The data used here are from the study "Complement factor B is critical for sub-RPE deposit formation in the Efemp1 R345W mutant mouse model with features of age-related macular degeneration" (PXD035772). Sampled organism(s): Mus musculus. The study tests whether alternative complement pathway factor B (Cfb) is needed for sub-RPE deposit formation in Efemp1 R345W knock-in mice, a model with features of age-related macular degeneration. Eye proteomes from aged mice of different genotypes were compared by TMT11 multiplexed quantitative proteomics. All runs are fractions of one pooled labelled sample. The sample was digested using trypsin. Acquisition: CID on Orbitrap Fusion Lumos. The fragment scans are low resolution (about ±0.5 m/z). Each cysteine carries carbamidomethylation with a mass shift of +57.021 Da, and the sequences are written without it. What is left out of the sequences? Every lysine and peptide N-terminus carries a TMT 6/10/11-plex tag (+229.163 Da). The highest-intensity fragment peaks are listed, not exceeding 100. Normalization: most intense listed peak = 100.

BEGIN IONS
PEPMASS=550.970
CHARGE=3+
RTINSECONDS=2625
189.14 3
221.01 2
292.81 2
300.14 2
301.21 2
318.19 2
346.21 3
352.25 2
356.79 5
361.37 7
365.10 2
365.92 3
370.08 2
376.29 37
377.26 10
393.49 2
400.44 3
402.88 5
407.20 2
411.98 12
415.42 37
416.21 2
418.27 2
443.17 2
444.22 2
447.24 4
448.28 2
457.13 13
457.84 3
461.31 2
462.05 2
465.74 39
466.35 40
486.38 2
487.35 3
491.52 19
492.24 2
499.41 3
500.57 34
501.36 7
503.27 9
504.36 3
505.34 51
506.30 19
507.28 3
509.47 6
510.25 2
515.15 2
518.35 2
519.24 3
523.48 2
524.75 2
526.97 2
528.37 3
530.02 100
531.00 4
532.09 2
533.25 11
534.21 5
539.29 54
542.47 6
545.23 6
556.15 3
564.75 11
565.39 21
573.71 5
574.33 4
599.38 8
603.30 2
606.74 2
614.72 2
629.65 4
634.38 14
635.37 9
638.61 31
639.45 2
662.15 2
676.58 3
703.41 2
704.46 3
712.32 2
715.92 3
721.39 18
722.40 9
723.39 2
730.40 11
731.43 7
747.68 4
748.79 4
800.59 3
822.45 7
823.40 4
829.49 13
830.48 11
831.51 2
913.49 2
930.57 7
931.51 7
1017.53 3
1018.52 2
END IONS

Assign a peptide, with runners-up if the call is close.
1. STPSQVTSEEK, probability 0.99

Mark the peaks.
505.34 -> y2; 465.74 -> b7 2+; 376.29 -> y1; 415.42 -> b6 2+; 500.57 -> b8-H2O 2+; 638.61 -> b10 2+; 506.30 -> y2 13C; 721.39 -> y4; 634.38 -> y3; 829.49 -> b6; 411.98 -> y5 2+; 564.75 -> b9-H2O 2+; 730.40 -> b5; 377.26 -> y1 13C; 722.40 -> y4 13C; 930.57 -> b7; 822.45 -> y5; 823.40 -> y5 13C; 1017.53 -> b8; 703.41 -> y4-H2O; 418.27 -> b2; 461.31 -> y6 2+; 1018.52 -> b8 13C

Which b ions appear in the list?
b2, b5, b6, b7, b8 and b10.

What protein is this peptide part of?
Microtubule-associated protein 1A (Map1a, Q9QYR6), residues 2623 to 2633.

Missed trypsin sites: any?
None.

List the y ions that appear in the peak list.
y1, y2, y3, y4, y5 and y6.